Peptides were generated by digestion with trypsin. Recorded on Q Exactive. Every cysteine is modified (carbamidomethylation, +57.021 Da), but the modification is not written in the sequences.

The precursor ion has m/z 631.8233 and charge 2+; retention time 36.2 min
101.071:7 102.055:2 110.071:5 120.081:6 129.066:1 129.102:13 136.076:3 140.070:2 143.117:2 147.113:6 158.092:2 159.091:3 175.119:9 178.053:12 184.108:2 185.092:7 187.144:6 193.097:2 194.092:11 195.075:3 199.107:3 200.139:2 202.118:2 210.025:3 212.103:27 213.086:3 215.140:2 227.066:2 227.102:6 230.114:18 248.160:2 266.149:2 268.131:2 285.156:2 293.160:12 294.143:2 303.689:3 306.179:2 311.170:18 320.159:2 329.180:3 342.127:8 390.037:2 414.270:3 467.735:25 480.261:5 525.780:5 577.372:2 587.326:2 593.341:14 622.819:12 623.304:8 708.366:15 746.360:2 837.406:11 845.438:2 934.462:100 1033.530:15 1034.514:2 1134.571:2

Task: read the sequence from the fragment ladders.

Precursor m/z = 631.8233, charge = 2+, neutral mass = 1261.632 Da.

y ions, from the C-terminus, starting at water plus a proton (19.018):
y1 175.119: +156.101 = R
y? 480.261: +305.142 = unidentified residues
y? 593.341: +113.080 = L/I
y? 708.366: +115.025 = D
y? 837.406: +129.040 = E
y? 934.462: +97.056 = P
y? 1033.530: +99.068 = V
y? 1134.571: +101.041 = T
Taking the last y ion from MH+ leaves 128.07 = Q

The b series goes from the N-terminus, and its starting value is a proton (1.007):
b2 230.114: +229.107 = a gap, perhaps Q + T
b3 329.180: +99.066 = V

Together the steps give QTVPEDL<305.142>R, with each open stretch written as its mass. L is written for L/I.

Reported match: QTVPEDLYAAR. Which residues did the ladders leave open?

305.142 Da is YAA, whose residues add up to 305.138.
Total: 1261.630 Da calculated, 1261.632 Da from the precursor.

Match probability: 0.99
Peak assignments: 101.071 -> a1, 102.055 -> imm E, 136.076 -> imm Y, 158.092 -> y1-NH3, 175.119 -> y1, 199.107 -> int PE-CO, 202.118 -> a2, 212.103 -> b2-H2O, 213.086 -> b2-NH3, 227.102 -> int PE, 230.114 -> b2, 311.170 -> b3-H2O, 329.180 -> b3, 342.127 -> int PED, 467.735 -> y8 2+, 480.261 -> y4, 593.341 -> y5, 622.819 -> precursor-H2O 2+, 623.304 -> precursor-NH3 2+, 708.366 -> y6, 837.406 -> y7, 934.462 -> y8, 1033.530 -> y9, 1134.571 -> y10